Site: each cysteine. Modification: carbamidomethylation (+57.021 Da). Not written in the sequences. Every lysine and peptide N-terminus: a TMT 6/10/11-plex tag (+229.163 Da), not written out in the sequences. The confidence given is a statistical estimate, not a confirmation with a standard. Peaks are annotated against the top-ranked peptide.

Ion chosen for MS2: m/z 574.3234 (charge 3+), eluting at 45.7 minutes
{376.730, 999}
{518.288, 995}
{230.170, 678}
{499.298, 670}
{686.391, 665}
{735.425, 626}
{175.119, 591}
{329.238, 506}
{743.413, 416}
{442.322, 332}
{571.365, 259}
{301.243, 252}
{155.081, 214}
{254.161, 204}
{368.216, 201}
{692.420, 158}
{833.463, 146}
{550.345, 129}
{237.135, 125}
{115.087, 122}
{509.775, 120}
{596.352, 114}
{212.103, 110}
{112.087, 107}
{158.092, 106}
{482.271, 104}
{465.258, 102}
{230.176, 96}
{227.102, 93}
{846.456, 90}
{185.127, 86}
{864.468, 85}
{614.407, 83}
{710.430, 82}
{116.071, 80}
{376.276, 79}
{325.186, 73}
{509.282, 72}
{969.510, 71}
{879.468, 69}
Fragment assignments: 175.12 is y_1+ +R | 499.30 is y_4+ +PNL | 376.73 is y_6++ +PR | 518.29 is y_9++ +GPE | 329.24 is b_1+ +V | 442.32 is b_2+ +I | 571.37 is b_3+ +E | 686.39 is b_4+ +D | 743.41 is b_5+ +G | 969.51 is b_7+ +PE | 158.09 is y_1-NH3+ | 482.27 is y_4-NH3+ | 735.43 is y_6-NH3+ | 368.22 is y_6-NH3++ | 864.47 is y_7-NH3+ | 509.28 is y_9-H2O++ | 509.78 is y_9-NH3++ | 301.24 is a_1+ | 155.08 is internal GP | 212.10 is internal PN | 227.10 is internal PE | 254.16 is internal PR | 325.19 is internal PNL | 465.26 is internal PRPN | 112.09 is immonium R-NH3 | 230.17 is whole tag
First choice: VIEDGPEPRPNLR
Certainty: very high, 99%
Modifications: only the fixed ones
Elemental formula: C72[13C]4H126N21[15N]O23
Calculated monoisotopic mass: 1719.9471 Da
Mass error: +0.8 ppm
Explained intensity: 86%
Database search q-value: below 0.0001
Neutral mass: 1719.948 Da
Order taken from the database: P6-E7, P8-R9, P10-L12

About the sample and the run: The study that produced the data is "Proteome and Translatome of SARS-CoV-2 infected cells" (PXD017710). The analysed material came from Homo sapiens. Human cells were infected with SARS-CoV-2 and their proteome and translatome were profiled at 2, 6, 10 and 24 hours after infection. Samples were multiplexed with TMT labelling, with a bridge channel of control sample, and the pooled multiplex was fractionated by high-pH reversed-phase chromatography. Sample conditions: run type: fraction series; material: cells; fraction: 2. Proteolytic enzyme: trypsin. MS2 spectra: HCD, acquired on Q Exactive HF.